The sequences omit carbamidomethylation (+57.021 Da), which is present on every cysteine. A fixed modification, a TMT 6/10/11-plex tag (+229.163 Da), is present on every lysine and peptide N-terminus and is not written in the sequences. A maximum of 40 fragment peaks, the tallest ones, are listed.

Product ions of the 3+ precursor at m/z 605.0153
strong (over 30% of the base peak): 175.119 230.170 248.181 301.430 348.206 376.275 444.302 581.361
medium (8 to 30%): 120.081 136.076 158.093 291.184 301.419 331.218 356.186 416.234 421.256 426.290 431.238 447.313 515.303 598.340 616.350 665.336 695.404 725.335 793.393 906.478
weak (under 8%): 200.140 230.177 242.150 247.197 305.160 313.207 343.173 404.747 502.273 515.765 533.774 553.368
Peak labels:
175.119 y1
431.238 y4
502.273 y5
665.336 y6
793.393 y7
906.478 y8
331.218 b1
444.302 b2
581.361 b3
291.184 b3++
695.404 b4
348.206 b4++
404.747 b5++
158.093 y1-NH3
343.173 y3-NH3
426.290 b2-H2O
553.368 a3
242.150 int IQ
136.076 imm Y
230.170 tag ion
Sequence: TLHNLVIQYAAQGR [0.99]
Modifications: only the fixed ones | Calculated monoisotopic mass: 1812.0209 Da | Precursor error: +1.7 ppm | Matched intensity: 54% | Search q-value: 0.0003 | Species: Mus musculus | Precursor neutral mass: 1812.024 Da

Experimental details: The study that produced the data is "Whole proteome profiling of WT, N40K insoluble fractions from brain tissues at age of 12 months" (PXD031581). Organism(s): Mus musculus. The protease used was trypsin. Mass spectrometer: Q Exactive HF. Fragmentation method: HCD.